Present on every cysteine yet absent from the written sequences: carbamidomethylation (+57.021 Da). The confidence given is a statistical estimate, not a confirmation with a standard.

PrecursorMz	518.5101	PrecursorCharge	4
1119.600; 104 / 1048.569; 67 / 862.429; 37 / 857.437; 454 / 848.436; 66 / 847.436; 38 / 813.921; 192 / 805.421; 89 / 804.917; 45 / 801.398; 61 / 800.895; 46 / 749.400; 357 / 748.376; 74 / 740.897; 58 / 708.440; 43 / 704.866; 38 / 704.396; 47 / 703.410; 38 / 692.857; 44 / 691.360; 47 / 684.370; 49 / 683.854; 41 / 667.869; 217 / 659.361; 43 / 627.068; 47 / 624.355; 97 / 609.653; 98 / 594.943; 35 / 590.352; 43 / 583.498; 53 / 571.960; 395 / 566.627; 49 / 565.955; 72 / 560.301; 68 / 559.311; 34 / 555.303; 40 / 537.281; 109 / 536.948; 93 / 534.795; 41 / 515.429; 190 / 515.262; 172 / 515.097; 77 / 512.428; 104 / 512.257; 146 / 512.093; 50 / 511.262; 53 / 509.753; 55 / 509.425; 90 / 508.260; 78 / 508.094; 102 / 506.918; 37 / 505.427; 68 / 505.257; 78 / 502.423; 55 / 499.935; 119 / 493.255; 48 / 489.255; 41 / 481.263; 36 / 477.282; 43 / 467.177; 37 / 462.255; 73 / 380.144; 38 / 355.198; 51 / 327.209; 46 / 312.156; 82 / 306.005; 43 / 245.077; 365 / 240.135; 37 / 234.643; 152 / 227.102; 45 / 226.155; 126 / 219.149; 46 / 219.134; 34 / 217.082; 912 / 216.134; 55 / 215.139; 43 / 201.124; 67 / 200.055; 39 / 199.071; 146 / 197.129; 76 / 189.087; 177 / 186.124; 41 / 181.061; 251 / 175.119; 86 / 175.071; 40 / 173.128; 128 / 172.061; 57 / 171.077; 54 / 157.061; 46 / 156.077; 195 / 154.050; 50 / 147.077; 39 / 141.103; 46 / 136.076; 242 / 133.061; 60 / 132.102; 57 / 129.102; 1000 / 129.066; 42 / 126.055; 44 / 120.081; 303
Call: DEISEYSKASEKNKKDSL (confident, 99%)
Modifications: none
Precursor error: -0.2 ppm
Explained intensity: 40%
Bond coverage: 13 of 17
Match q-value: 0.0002
Protein match: Biorientation of chromosomes in cell division protein 1-like 1 isoform X1 (LOC113494958, A0A7E5VM79)
Precursor neutral mass: 2070.011 Da
Interpreted peaks:
132.10,y1
136.08,Imm-Y
201.12,y2-H2O
216.13,SK internal
217.08,a2
219.13,y2
245.08,b2
380.14,SEY internal
462.26,y4
467.18,SEYS internal
499.94,y13^3
560.30,y10^2
571.96,y15^3
590.35,y5
609.65,y16^3
624.36,y11^2
659.36,y12-NH3^2
667.87,y12^2
704.40,y6
749.40,y13^2
804.92,y14-H2O^2
813.92,y14^2
848.44,y15-H2O^2
857.44,y15^2
1048.57,y9
1119.60,y10

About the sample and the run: Biological source: Trichoplusia ni. The sample: strain: High Five cells; material: purified recombinant human UBR4/KCMF1/CALM1 complex with copurified insect proteins; extract: HisTrap affinity and size-exclusion purification. Peptides were generated by digestion with Asp-N. MS2 spectra: HCD, acquired on Orbitrap Exploris 480.